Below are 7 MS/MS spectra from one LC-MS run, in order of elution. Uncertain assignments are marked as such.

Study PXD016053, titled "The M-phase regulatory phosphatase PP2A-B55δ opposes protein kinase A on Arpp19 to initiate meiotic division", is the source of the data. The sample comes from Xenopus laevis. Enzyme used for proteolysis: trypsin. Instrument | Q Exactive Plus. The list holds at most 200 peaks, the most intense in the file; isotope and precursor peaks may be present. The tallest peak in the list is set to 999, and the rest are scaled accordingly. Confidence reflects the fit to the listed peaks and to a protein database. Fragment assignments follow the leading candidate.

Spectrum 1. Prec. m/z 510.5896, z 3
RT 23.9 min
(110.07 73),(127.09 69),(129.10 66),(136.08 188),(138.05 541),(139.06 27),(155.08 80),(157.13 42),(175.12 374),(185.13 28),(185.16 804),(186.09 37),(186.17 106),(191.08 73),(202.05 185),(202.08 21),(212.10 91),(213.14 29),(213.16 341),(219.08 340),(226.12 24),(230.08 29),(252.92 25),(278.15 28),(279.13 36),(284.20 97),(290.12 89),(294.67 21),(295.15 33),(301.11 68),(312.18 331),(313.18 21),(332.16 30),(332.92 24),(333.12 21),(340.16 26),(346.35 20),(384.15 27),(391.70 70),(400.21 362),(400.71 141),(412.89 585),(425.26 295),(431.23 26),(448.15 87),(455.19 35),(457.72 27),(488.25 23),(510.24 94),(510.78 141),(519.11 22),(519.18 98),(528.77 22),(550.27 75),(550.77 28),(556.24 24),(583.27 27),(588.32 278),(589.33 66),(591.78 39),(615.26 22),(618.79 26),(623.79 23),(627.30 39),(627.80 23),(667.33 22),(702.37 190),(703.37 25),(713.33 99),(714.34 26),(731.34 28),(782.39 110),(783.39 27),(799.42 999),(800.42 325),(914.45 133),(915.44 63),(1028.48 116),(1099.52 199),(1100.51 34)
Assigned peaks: [(110.07, "Imm-H"), (136.08, "Imm-Y"), (157.13, "int(LA-28)"), (175.12, "y1"), (185.13, "int(LA)"), (185.16, "a2"), (186.09, "int(AN)"), (186.17, "a2 M+1"), (191.08, "int(AM[+15.9949]-28)"), (202.08, "int(ND-28)"), (212.10, "int(PN)"), (213.14, "y3^2"), (213.16, "b2"), (219.08, "int(AM[+15.9949])"), (230.08, "int(ND)"), (284.20, "b3"), (290.12, "int(AM[+15.9949]A)"), (294.67, "y4^2"), (295.15, "y2-17"), (301.11, "int(AND)"), (312.18, "y2"), (313.18, "y2 M+1"), (332.16, "int(LAM[+15.9949])"), (333.12, "int(M[+15.9949]AN)"), (391.70, "y6-17^2"), (400.21, "y6^2"), (400.71, "y6^2 M+1"), (425.26, "y3"), (431.23, "b4"), (448.15, "int(M[+15.9949]AND)"), (457.72, "y7^2"), (488.25, "int(PNYL)"), (550.27, "y9^2"), (588.32, "y4"), (589.33, "y4 M+1"), (615.26, "y10-17^2"), (623.79, "y10^2"), (667.33, "b7-64"), (702.37, "y5"), (703.37, "y5 M+1"), (713.33, "b7-18"), (714.34, "b7-18 M+1"), (731.34, "b7"), (782.39, "y6-17"), (783.39, "y6-17 M+1"), (799.42, "y6"), (800.42, "y6 M+1"), (914.45, "y7"), (1028.48, "y8"), (1099.52, "y9")]
Candidate peptides: {"VLAM[+15.9949]ANDPNYLHR": 0.99}
Error: +0.9 ppm; Intensity explained: 74%; Backbone bonds with an ion: 11 of 12; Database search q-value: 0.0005

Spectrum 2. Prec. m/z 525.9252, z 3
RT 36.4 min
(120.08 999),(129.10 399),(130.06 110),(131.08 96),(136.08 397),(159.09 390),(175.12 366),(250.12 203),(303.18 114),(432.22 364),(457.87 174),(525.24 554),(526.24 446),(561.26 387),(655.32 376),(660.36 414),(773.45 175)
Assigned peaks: [(120.08, "Imm-F"), (159.09, "Imm-W"), (175.12, "y1"), (303.18, "y2"), (432.22, "y3"), (561.26, "y4"), (655.32, "b6")]
Candidate peptides: {"KADPGWFNVEEQR": 0.90}
Error: +3.8 ppm; Intensity explained: 50%; Backbone bonds with an ion: 5 of 12; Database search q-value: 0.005

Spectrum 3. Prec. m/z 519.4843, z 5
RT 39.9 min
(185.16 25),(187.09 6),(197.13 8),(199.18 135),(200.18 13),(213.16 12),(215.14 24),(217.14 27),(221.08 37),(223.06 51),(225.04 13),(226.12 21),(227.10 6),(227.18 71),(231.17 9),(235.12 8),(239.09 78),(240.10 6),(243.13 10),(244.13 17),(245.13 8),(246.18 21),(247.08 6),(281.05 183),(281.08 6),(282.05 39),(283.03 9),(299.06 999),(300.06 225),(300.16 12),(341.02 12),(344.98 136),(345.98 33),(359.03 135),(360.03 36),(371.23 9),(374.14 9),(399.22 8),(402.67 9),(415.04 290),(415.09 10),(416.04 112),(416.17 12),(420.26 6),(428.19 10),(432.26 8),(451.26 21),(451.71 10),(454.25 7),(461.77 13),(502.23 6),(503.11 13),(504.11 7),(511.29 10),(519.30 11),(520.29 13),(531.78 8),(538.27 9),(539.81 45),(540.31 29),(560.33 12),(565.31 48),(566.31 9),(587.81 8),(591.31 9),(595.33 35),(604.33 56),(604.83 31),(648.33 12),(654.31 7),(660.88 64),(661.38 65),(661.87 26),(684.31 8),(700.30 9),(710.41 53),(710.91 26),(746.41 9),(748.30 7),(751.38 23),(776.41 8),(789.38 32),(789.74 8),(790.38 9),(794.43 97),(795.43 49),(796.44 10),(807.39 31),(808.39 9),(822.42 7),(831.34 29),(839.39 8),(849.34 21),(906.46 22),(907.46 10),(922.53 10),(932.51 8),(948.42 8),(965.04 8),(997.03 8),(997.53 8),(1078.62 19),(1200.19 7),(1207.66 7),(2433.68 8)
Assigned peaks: [(199.18, "a2"), (200.18, "a2 M+1"), (227.18, "b2"), (246.18, "y2"), (300.16, "int(LEG)"), (374.14, "int(PEM[+15.9949])"), (432.26, "y3"), (461.77, "y7^2"), (502.23, "int(KPEM[+15.9949])"), (538.27, "b9^2"), (539.81, "y9^2"), (540.31, "y9^2 M+1"), (595.33, "y10-18^2"), (604.33, "y10^2"), (604.83, "y10^2 M+1"), (648.33, "int(PHQWV)"), (660.88, "y11^2"), (661.38, "y11^2 M+1"), (661.87, "y11^2 M+2"), (710.41, "y12^2"), (710.91, "y12^2 M+1"), (789.74, "y20^3"), (794.43, "y6"), (795.43, "y6 M+1"), (796.44, "y6 M+2"), (922.53, "y7"), (997.03, "y17^2"), (997.53, "y17^2 M+1"), (1078.62, "y9"), (1207.66, "y10")]
Candidate peptides: {"ILMDKPEM[+15.9949]TVVLEGVKPHQWVK": 0.55, "ILM[+15.9949]DKPEMTVVLEGVKPHQWVK": 0.30}
Too few site-determining ions to place the modification firmly.

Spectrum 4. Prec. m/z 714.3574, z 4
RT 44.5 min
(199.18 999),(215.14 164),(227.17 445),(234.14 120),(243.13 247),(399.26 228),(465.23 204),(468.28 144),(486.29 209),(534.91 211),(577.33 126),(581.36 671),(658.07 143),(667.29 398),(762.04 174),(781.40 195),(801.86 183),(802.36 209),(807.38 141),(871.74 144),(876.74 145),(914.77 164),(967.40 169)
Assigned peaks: [(199.18, "a2"), (215.14, "int(LE-28)"), (227.17, "b2"), (234.14, "y2"), (243.13, "int(LE)"), (465.23, "y5"), (534.91, "y14^3"), (667.29, "y7"), (801.86, "y14^2"), (802.36, "y14^2 M+1"), (876.74, "y23^3"), (967.40, "y9")]
Candidate peptides: {"ILETDHFALVLHEQIQYHSDGSSSK": 0.90}
Error: +2.5 ppm; Intensity explained: 60%; Backbone bonds with an ion: 6 of 24; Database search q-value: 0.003

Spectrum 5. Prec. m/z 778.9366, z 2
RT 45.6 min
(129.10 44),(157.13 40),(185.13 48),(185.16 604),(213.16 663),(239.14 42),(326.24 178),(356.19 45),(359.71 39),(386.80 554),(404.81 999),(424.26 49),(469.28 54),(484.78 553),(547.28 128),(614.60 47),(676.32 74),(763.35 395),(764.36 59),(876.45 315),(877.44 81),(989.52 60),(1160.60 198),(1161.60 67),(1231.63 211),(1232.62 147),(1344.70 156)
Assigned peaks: [(129.10, "y1-18"), (157.13, "int(LA-28)"), (185.13, "int(LA)"), (185.16, "a2"), (213.16, "b2"), (326.24, "b3"), (356.19, "int(LAGN)"), (547.28, "y5"), (676.32, "y6"), (763.35, "y7"), (764.36, "y7 M+1"), (876.45, "y8"), (877.44, "y8 M+1"), (989.52, "y9"), (1160.60, "y11"), (1161.60, "y11 M+1"), (1231.63, "y12"), (1232.62, "y12 M+1"), (1344.70, "y13")]
Candidate peptides: {"VILAGNLLSENTQGK": 0.99}
Error: +1.1 ppm; Intensity explained: 60%; Backbone bonds with an ion: 8 of 14; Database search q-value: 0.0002

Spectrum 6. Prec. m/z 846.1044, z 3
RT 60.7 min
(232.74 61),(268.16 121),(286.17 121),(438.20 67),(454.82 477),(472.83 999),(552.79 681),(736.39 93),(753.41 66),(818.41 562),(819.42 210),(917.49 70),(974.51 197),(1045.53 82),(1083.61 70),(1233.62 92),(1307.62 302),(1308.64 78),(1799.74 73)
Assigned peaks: [(438.20, "int(PPDQ)"), (736.39, "b6-17"), (753.41, "b6"), (818.41, "y7"), (819.42, "y7 M+1"), (917.49, "y8"), (974.51, "y9"), (1045.53, "y10"), (1233.62, "y12")]
Candidate peptides: {"QLLHNFPPDQLTSAGVPFWSGPK": 0.90}
Error: +0.1 ppm; Intensity explained: 33%; Backbone bonds with an ion: 6 of 22; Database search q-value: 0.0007

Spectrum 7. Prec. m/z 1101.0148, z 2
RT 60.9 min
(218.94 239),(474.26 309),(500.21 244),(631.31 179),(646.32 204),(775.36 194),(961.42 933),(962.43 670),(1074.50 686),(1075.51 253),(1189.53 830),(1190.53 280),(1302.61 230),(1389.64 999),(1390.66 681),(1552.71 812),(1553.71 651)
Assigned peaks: [(474.26, "y4"), (631.31, "b6-18"), (646.32, "y6"), (775.36, "y7"), (961.42, "y9"), (962.43, "y9 M+1"), (1074.50, "y10"), (1189.53, "y11"), (1190.53, "y11 M+1"), (1302.61, "y12"), (1389.64, "y13"), (1552.71, "y14"), (1553.71, "y14 M+1")]
Candidate peptides: {"ETFTGLYSLDIGEEGDEAVR": 0.90}
Error: -1.0 ppm; Intensity explained: 83%; Backbone bonds with an ion: 9 of 19; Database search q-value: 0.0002